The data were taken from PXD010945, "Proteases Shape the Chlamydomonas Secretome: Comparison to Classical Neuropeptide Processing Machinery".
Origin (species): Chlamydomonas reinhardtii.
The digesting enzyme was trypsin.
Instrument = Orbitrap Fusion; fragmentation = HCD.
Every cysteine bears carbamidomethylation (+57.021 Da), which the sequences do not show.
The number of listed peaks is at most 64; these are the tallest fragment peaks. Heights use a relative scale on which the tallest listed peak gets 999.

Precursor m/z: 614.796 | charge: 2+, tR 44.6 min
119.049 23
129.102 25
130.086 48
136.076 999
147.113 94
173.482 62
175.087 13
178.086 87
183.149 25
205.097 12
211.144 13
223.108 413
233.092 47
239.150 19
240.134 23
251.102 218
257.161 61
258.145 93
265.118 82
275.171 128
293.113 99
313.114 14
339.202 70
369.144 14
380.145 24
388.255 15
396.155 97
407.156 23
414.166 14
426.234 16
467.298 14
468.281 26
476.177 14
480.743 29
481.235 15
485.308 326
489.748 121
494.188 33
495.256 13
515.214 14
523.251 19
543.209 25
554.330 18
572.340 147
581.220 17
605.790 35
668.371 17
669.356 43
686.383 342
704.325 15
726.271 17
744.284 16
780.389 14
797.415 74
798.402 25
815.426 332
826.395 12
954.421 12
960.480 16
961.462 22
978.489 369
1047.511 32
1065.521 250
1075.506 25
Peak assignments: 147.113 -> y1+ | 275.171 -> y2+ | 388.255 -> y3+ | 485.308 -> y4+ | 572.340 -> y5+ | 686.383 -> y6+ | 815.426 -> y7+ | 978.489 -> y8+ | 489.748 -> y8++ | 1065.521 -> y9+ | 251.102 -> b2+ | 414.166 -> b3+ | 543.209 -> b4+ | 744.284 -> b6+ | 954.421 -> b8+ | 129.102 -> y1-H2O+ | 130.086 -> y1-NH3+ | 257.161 -> y2-H2O+ | 258.145 -> y2-NH3+ | 467.298 -> y4-H2O+ | 468.281 -> y4-NH3+ | 554.330 -> y5-H2O+ | 668.371 -> y6-H2O+ | 669.356 -> y6-NH3+ | 797.415 -> y7-H2O+ | 798.402 -> y7-NH3+ | 960.480 -> y8-H2O+ | 961.462 -> y8-NH3+ | 480.743 -> y8-H2O++ | 481.235 -> y8-NH3++ | 1047.511 -> y9-H2O+ | 233.092 -> b2-H2O+ | 396.155 -> b3-H2O+ | 726.271 -> b6-H2O+ | 223.108 -> a2+ | 515.214 -> a4+ | 605.790 -> prec-H2O++ | 183.149 -> int(PI-CO) | 211.144 -> int(PI) | 265.118 -> int(YE-CO) | 293.113 -> int(YE) | 339.202 -> int(PIQ) | 380.145 -> int(SYE) | 407.156 -> int(YEN) | 426.234 -> int(SPIQ) | 494.188 -> int(SYEN) | 136.076 -> imm. Y
Ranked matches:
1. YSYENSPIQK 99%
Modified residues: none
Calculated mass: 1227.5772 Da
Intensity explained: 93%
Bond coverage: 9 of 9
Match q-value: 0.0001
From protein: Uncharacterized protein (CHLRE_06g294950v5, A0A2K3DQI2)
Location: 317-326
Taxon: Chlamydomonas reinhardtii